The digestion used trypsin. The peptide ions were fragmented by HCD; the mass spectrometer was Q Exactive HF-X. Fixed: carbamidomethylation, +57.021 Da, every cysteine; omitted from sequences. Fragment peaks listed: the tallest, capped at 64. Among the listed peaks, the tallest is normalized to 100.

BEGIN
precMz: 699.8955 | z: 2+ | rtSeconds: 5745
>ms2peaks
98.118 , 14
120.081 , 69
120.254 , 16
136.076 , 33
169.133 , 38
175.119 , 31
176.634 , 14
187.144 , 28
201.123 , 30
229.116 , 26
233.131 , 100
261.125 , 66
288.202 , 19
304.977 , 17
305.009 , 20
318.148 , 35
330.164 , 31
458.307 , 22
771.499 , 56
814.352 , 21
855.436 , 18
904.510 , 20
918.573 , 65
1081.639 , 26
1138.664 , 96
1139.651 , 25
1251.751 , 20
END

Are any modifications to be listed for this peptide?
Yes (oxidation on M1).

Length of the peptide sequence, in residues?
12 residues long.

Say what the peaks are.
175.119 y1 +R | 288.202 y2 +L | 458.307 y4 +GL | 771.499 y7 +SLI | 918.573 y8 +F | 1081.639 y9 +Y | 1138.664 y10 +G | 1251.751 y11 +L | 261.125 b2 +M(ox)L | 318.148 b3 +G | 233.131 a2 | 201.123 SL internal | 120.081 immonium F | 136.076 immonium Y

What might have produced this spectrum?
#1 M(ox)LGYFSLIGLLR - 99%